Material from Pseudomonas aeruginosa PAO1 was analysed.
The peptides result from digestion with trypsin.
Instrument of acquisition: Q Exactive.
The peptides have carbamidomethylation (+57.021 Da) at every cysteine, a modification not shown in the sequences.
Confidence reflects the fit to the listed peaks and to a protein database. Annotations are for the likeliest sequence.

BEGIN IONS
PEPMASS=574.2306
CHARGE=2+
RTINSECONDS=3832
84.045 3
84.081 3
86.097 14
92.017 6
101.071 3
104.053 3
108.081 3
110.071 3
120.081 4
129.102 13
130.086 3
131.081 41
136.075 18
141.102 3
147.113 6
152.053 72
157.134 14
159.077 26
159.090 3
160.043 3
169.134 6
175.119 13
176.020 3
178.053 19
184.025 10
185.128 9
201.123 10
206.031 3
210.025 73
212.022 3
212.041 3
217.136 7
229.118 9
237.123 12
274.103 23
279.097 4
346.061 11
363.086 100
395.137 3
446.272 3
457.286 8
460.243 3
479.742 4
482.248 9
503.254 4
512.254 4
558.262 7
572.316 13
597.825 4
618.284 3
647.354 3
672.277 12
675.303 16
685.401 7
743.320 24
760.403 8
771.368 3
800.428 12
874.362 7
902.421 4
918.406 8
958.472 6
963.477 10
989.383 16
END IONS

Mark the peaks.
K-NH3 immonium = 84.081; M immonium = 104.053; y1-H2O = 129.102; y1-NH3 = 130.086; a2 = 131.081; Y immonium = 136.075; y1 = 147.113; b2 = 159.077; y2-NH3 = 201.123; b3 = 274.103; internal-ACY = 395.137; y4 = 512.254; y5 = 672.277; y6 = 743.320; y7 = 874.362; y8 = 989.383

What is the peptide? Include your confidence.
SADMACYMAK [0.99]

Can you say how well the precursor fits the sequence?
The mass error is -3.6 ppm, as the calculated m/z is 574.2327.

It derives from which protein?
EAL domain-containing protein (PA0861, Q9I580), residues 516 to 525.